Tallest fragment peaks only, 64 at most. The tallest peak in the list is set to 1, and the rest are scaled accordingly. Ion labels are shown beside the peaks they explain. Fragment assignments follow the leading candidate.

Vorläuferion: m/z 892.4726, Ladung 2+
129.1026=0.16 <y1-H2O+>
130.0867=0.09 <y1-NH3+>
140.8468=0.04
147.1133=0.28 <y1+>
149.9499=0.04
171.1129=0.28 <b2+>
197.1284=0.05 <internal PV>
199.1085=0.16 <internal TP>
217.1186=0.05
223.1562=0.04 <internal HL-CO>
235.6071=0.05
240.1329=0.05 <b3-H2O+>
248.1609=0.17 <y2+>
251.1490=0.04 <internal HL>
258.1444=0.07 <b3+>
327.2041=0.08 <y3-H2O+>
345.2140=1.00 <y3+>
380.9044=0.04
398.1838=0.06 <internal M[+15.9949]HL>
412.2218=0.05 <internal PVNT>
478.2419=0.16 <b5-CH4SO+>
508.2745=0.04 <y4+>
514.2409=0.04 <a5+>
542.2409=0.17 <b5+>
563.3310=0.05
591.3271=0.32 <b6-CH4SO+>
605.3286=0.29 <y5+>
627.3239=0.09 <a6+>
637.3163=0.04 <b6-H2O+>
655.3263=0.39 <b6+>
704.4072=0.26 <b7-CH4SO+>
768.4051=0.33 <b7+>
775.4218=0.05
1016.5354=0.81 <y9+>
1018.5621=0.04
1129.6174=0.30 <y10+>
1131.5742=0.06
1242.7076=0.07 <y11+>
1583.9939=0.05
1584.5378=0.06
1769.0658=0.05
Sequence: IGSM[+15.9949]HLLPVNTPYPTK [98%]
PTMs: oxidation on M4
Calculated monoisotopic mass: 1782.9338 Da
Bond coverage: 10 of 15
Protein match: Biotin carboxylase (SMACR_09567, A0A8S8ZG96)
Position in protein: 1496-1511

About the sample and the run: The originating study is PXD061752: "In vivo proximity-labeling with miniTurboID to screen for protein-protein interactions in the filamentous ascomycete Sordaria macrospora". The sample was prepared from Sordaria macrospora. Sample conditions: material: mycelium, biotin affinity-enriched proteins; medium: Biomalt maize medium. The proteins were cleaved with trypsin. Recorded on Q Exactive HF. These are deconvoluted peaks, so an ion of higher charge, the precursor included, can appear at its 1+ m/z.